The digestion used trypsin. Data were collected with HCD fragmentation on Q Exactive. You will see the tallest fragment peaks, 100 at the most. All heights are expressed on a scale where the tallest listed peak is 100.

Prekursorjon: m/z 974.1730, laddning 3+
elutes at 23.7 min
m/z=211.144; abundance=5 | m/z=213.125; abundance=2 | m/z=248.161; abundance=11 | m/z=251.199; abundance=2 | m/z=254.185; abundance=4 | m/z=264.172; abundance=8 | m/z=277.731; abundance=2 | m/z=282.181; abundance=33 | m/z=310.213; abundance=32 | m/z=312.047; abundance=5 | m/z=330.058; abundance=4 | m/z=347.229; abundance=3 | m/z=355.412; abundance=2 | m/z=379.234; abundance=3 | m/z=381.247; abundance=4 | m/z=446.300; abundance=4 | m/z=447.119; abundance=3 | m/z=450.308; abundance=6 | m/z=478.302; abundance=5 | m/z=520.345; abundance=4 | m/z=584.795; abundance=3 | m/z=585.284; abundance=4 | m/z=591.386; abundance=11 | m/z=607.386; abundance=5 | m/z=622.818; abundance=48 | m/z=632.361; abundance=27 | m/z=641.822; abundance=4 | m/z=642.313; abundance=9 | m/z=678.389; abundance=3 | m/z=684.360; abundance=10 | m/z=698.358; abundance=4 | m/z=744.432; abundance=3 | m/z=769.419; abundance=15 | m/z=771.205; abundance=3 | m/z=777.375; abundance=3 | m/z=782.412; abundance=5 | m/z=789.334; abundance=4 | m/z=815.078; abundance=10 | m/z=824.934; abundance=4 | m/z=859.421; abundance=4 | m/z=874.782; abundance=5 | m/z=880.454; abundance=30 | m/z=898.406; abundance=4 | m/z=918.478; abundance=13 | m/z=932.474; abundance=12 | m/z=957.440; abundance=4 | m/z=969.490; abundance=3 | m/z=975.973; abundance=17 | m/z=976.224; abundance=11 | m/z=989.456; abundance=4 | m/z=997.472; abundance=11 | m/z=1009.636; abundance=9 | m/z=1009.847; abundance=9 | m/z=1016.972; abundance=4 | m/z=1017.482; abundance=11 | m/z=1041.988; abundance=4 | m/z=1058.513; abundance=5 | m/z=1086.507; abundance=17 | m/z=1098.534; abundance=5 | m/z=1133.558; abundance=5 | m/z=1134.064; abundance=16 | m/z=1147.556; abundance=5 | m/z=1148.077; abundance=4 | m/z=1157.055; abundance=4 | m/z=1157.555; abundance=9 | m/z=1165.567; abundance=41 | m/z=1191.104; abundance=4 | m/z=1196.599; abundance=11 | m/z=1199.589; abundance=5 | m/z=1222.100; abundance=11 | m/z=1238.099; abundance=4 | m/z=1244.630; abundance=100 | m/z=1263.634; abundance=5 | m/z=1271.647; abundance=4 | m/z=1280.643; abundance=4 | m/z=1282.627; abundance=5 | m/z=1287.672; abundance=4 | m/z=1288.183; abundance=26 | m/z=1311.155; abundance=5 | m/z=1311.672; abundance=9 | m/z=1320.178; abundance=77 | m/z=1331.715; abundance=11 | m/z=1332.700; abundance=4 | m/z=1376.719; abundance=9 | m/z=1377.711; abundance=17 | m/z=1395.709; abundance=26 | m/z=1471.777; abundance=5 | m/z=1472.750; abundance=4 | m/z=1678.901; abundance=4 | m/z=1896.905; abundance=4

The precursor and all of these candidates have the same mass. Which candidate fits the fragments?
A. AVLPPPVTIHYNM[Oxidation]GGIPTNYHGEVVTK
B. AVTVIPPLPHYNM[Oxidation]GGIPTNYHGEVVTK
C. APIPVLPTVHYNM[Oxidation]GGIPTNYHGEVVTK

Candidate C.

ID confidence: very strong
Annotation:
- 211.144: internal-PI
- 248.161: y2
- 254.185: a3
- 264.172: b3-18
- 282.181: b3
- 310.213: internal-IPV
- 347.229: y3
- 379.234: b4
- 446.300: y4
- 450.308: a5
- 478.302: b5
- 591.386: b6
- 622.818: y11(2+)
- 632.361: y6
- 769.419: y7
- 782.412: b15(2+)
- 880.454: y24(3+)
- 932.474: y8
- 1016.972: y18(2+)
- 1147.556: y10
- 1157.055: y21-17(2+)
- 1157.555: y21-17(2+)+i
- 1165.567: y21(2+)
- 1222.100: y22(2+)
- 1238.099: b23(2+)
- 1244.630: y11
- 1271.647: y23(2+)
- 1311.155: y24-18(2+)
- 1311.672: y24-17(2+)
- 1320.178: y24(2+)
- 1376.719: y25(2+)
- 1471.777: y14